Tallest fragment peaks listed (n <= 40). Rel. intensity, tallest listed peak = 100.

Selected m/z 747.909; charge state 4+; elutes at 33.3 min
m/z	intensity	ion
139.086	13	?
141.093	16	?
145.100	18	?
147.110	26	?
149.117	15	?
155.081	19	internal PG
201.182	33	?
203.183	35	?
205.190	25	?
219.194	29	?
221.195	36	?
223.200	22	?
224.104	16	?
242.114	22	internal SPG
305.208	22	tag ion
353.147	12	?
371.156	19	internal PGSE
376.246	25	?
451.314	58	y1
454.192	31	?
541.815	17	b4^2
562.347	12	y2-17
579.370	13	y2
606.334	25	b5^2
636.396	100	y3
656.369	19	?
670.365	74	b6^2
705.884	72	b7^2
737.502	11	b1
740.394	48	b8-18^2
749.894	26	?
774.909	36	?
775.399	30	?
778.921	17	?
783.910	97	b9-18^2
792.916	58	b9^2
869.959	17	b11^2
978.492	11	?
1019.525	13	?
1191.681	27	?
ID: [+304.2054]-K[+304.2054]SEEEQASSPGSETALLGQK[+304.2054]
Confidence: confident
Mods: an iTRAQ 8-plex tag on the N-terminus, an iTRAQ 8-plex tag on K1 and an iTRAQ 8-plex tag on K20 | Theoretical neutral mass: 2987.6179 Da | Share of listed intensity explained: 56% | Bond coverage: 10 of 19 | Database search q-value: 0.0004 | Taxon: Capra hircus | Residues whose order the peaks leave open: S2-E4, P10-G11, S12-L17

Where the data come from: The sample under study is from Capra hircus. The sample: strain: Anhui white goat; material: ovary; itraq mix: prepubertal and pubertal ovaries. Digest: trypsin. Analysis was carried out on Q Exactive HF.